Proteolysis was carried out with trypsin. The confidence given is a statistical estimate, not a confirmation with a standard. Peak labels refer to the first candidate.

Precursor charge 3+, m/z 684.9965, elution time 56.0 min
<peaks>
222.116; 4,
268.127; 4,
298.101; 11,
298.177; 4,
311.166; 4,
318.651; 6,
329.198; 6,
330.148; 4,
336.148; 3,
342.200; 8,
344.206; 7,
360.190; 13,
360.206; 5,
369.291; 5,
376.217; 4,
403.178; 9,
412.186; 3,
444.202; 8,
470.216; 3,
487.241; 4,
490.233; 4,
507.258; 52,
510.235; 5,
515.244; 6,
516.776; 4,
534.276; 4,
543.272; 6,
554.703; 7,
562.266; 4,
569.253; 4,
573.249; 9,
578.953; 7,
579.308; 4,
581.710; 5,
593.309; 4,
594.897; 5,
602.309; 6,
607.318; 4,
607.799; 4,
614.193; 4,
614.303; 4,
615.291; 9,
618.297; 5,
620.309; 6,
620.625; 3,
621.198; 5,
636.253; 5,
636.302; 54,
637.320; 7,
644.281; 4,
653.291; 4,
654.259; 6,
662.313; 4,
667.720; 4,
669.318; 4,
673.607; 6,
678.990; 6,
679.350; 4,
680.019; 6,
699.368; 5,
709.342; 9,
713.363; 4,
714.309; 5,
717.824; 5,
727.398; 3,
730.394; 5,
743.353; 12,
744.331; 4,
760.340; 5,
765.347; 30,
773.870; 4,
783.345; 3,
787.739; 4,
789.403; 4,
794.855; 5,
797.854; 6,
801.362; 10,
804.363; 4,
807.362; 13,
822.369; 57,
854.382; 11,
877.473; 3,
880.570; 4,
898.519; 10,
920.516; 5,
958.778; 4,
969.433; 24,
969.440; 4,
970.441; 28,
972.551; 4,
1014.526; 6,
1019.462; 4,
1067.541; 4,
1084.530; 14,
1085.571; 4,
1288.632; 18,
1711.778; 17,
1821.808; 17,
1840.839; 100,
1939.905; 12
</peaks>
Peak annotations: 318.651 y5 2+; 342.200 b3; 360.190 y3; 403.178 y7-NH3 2+; 490.233 y4-NH3; 507.258 y4; 534.276 b10-NH3 2+; 569.253 y10-H2O 2+; 607.318 b11-H2O 2+; 607.799 b11-NH3 2+; 618.297 y5-H2O; 636.302 y5; 678.990 precursor-H2O 3+; 709.342 b13 2+; 765.347 y6; 773.870 b14 2+; 797.854 y14-H2O 2+; 804.363 y7-H2O; 822.369 y7; 969.440 y8; 970.441 y17 2+; 1067.541 b10-NH3; 1084.530 b10; 1288.632 b12; 1711.778 y15; 1840.839 y16; 1939.905 y17
Possible sequences:
1. LVEVEKEADAFGEEFANR (high, 90%)
Elemental formula: C90H137N23O32
Mass error: -6.0 ppm
Share of listed intensity explained: 53%
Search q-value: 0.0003
Measured neutral mass: 2051.968 Da
Order not fixed by the main ion series: V4-A10, A16-R18